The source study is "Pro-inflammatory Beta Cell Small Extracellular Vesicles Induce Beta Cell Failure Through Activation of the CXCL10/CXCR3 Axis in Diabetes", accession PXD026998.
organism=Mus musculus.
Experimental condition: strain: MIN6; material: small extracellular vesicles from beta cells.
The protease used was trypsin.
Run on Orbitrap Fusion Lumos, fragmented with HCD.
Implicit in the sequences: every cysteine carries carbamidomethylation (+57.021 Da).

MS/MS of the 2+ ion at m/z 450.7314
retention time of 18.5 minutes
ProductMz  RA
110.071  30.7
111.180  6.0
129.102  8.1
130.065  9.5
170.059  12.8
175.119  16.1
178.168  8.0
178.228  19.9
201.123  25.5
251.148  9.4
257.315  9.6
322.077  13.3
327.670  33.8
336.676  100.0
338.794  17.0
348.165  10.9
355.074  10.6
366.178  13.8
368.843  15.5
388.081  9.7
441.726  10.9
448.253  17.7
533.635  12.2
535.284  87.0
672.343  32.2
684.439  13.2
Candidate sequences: {"DIHSSVSR": 0.98}
Mods: none | Precursor mass error: +2.4 ppm | Explained intensity: 68% | Cleavages seen: 4 of 7 | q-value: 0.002 | Neutral mass: 899.448 Da | Residues the ladder does not order: D1-I2, S5-S7
Labelled peaks: 175.119 = y1 | 448.253 = y4 | 535.284 = y5 | 672.343 = y6 | 336.676 = y6²⁺ | 366.178 = b3 | 327.670 = y6-H2O²⁺ | 348.165 = b3-H2O | 201.123 = a2 | 441.726 = p-H2O²⁺ | 110.071 = imm(H)